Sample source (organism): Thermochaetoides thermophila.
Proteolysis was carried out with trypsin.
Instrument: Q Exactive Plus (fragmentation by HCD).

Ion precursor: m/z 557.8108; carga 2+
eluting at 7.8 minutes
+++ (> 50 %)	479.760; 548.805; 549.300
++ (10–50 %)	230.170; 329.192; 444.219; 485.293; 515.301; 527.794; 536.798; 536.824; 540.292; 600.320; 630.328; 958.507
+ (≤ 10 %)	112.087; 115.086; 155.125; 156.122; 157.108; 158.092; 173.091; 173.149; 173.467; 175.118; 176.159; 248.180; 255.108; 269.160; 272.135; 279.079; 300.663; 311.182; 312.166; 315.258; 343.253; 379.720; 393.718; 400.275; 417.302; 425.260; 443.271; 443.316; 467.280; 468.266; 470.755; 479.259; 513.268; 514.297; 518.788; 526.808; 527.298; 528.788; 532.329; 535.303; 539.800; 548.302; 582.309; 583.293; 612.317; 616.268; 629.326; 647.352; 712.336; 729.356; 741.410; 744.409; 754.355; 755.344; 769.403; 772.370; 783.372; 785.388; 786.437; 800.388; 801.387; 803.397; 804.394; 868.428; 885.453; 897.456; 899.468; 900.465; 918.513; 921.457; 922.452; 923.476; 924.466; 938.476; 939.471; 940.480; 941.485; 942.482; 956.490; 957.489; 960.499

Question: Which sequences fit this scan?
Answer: [TMT6plex]-IGDDRPGR
Match confidence: 0.99

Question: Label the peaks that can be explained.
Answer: 112.087 (imm. R-NH3), 157.108 (y1-H2O), 158.092 (y1-NH3), 175.118 (y1), 230.170 (intact tag), 272.135 (internal-DR), 300.663 (y5²⁺), 311.182 (y3-H2O), 312.166 (y3-NH3), 315.258 (a1), 329.192 (y3), 343.253 (b1), 393.718 (b5²⁺), 400.275 (b2), 467.280 (y4-H2O), 468.266 (y4-NH3), 470.755 (b7²⁺), 485.293 (y4), 515.301 (b3), 548.805 (prec-H2O²⁺), 549.300 (prec-NH3²⁺), 582.309 (y5-H2O), 583.293 (y5-NH3), 600.320 (y5), 612.317 (b4-H2O), 630.328 (b4), 754.355 (y7-H2O), 755.344 (y7-NH3), 769.403 (b5-NH3), 772.370 (y7), 923.476 (b7-NH3)

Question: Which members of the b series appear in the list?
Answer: b1, b2, b3, b4, b5 and b7.

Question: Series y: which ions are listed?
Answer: y1, y3, y4, y5 and y7.

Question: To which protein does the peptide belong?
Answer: Small nuclear ribonucleoprotein G (CTHT_0074540, G0SI53, Chaetomium thermophilum), residues 75 to 82.